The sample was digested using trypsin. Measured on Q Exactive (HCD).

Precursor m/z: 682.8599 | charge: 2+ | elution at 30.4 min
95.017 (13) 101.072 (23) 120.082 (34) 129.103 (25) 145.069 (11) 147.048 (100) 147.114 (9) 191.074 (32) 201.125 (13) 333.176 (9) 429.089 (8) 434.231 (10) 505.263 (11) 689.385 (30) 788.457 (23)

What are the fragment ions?
y1 = 147.114, y3 = 333.176, y4 = 434.231, y5 = 505.263, y7 = 689.385, y8 = 788.457, b2 = 201.125, y1-H2O = 129.103, imm F = 120.082

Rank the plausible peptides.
{"TVDNFVALATGEK": "very strong"}

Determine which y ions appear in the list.
y1, y3, y4, y5, y7 and y8.